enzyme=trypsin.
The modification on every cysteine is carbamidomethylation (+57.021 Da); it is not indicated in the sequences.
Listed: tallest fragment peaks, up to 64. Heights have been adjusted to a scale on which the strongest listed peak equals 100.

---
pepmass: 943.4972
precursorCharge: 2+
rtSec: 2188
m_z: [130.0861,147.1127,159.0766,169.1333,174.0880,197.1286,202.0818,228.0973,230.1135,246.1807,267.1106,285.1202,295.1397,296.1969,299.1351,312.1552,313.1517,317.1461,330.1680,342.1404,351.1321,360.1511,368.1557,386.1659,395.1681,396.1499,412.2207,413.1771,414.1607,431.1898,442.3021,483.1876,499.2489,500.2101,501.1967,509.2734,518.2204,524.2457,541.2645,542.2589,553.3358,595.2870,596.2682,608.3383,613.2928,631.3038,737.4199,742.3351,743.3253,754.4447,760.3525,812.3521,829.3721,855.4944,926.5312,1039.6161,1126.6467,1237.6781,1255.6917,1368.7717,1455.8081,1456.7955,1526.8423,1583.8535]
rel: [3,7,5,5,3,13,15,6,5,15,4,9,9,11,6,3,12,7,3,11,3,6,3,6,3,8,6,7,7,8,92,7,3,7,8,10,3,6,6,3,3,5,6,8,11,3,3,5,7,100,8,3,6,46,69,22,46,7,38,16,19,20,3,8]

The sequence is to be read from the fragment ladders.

The neutral mass calculated from the precursor m/z 943.4972 and charge 2+ is 1884.980 Da.

y-ion series, C-terminus onward, starting at 19.018 (water plus a proton):
y1 147.1127: +128.0949 = K
y2 246.1807: +99.0680 = V
y4 442.3021: +196.1214 = possibly P + V (order not shown)
y? 754.4447: +312.1426 = an unassigned stretch
y? 855.4944: +101.0497 = T
y? 926.5312: +71.0368 = A
y? 1039.6161: +113.0849 = L/I
y? 1126.6467: +87.0306 = S
y? 1255.6917: +129.0450 = E
y? 1368.7717: +113.0800 = L/I
y? 1455.8081: +87.0364 = S
y? 1526.8423: +71.0342 = A
y? 1583.8535: +57.0112 = G
Last y ion to MH+: 302.13 = an unassigned stretch

With a proton (1.007) as the starting point, the b ladder from the N-terminus reads:
b2 202.0818: +201.0745 = possibly N + S (order not shown)
b4 360.1511: +158.0693 = possibly A + S, or G + T (order not shown)
b5 431.1898: +71.0387 = A
b6 518.2204: +87.0306 = S
b7 631.3038: +113.0834 = L/I
b8 760.3525: +129.0487 = E

b 202.0818 plus y 1583.8535 differs from the neutral mass plus two protons by 101.06 = T

Result: <gap 201.0745>TGASLESLAT<gap 312.1426><gap 196.1214>VK, incomplete where a mass is shown. Mass does not tell L from I, so L stands for either.

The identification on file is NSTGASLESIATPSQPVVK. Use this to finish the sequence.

NS accounts for the 201.0745 gap (calc. 201.075).
PSQ accounts for the 312.1426 gap (calc. 312.143).
PV accounts for the 196.1214 gap (calc. 196.121).
Whole peptide: calculated 1884.979 Da, measured 1884.980.

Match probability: 99%
Assignments:
147.1127,y1 +K
246.1807,y2 +V
442.3021,y4 +PV
754.4447,y7 +PSQ
855.4944,y8 +T
926.5312,y9 +A
1039.6161,y10 +I
1126.6467,y11 +S
1255.6917,y12 +E
1368.7717,y13 +L
1455.8081,y14 +S
1526.8423,y15 +A
1583.8535,y16 +G
202.0818,b2 +NS
360.1511,b4 +TG
431.1898,b5 +A
518.2204,b6 +S
631.3038,b7 +L
760.3525,b8 +E
130.0861,y1-NH3
553.3358,y5-NH3
737.4199,y7-NH3
1237.6781,y12-H2O
285.1202,b3-H2O
342.1404,b4-H2O
413.1771,b5-H2O
414.1607,b5-NH3
500.2101,b6-H2O
501.1967,b6-NH3
613.2928,b7-H2O
742.3351,b8-H2O
743.3253,b8-NH3
829.3721,b9-H2O
174.0880,a2
159.0766,internal TG
169.1333,internal PV-CO
197.1286,internal PV
230.1135,internal TGA
295.1397,internal PSQ-H2O
296.1969,internal PVV
312.1552,internal SLE-H2O
313.1517,internal PSQ
317.1461,internal STGA
330.1680,internal SLE
412.2207,internal SQPV
509.2734,internal PSQPV
608.3383,internal PSQPVV